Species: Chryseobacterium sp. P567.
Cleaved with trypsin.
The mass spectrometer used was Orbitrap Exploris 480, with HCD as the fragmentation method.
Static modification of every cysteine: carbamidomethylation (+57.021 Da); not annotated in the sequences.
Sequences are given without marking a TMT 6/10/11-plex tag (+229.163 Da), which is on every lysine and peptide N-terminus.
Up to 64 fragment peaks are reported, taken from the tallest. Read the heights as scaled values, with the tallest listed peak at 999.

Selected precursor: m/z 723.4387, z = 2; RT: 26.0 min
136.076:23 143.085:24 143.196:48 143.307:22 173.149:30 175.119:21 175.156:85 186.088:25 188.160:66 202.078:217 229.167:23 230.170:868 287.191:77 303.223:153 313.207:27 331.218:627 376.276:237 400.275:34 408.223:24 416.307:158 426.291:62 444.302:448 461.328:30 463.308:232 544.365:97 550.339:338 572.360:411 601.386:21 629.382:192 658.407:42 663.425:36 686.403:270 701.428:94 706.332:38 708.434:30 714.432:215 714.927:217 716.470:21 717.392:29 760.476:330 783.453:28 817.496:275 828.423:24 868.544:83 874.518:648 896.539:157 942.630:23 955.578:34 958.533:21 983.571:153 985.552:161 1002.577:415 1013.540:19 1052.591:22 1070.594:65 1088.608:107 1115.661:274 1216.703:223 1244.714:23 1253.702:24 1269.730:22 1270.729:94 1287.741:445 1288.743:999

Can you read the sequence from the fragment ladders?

A precursor at m/z 723.4387 with charge 2+ means a neutral mass of 1444.863 Da.

Series: y; read from: C-terminus; start: water plus a proton (19.018):
y1 376.276: +357.258 = K(+229.16)
y2 463.308: +87.032 = S
y3 550.339: +87.031 = S
y4 663.425: +113.086 = L/I
y5 760.476: +97.051 = P
y6 817.496: +57.020 = G
y7 874.518: +57.022 = G
y8 1002.577: +128.059 = Q
y9 1115.661: +113.084 = L/I
What remains between the final y ion and the whole peptide (MH+)? 330.21 = T with the terminal +229.16

b series, N-terminal end first, starting from the mass of a proton (1.007):
b1 331.218: +330.211 = T with the terminal +229.16
b2 444.302: +113.084 = L/I
b3 572.360: +128.058 = Q
b4 629.382: +57.022 = G
b5 686.403: +57.021 = G
b6 783.453: +97.050 = P
b7 896.539: +113.086 = L/I
b8 983.571: +87.032 = S
b9 1070.594: +87.023 = S
Subtracting water and the last b ion from MH+: 357.27 = K(+229.16)

The matched peptide reads TIQGGPLSSK and has a calculated mass of 1444.866 Da. The masses do not tell L from I, so that choice is not read from the ladders.

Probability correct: 0.99
Peak identities:
ion	m/z
internal QG	186.09
whole tag	230.17
a1	303.22
b1	331.22
y1	376.28
a2	416.31
b2-H2O	426.29
b2	444.30
y2	463.31
a3	544.37
y3	550.34
b3	572.36
a4	601.39
b4	629.38
a5	658.41
y4	663.43
b5	686.40
parent-H2O²⁺	714.43
parent-NH3²⁺	714.93
y5	760.48
b6	783.45
y6	817.50
a7	868.54
y7	874.52
b7	896.54
a8	955.58
b8	983.57
y8-NH3	985.55
y8	1002.58
b9-H2O	1052.59
b9	1070.59
y9	1115.66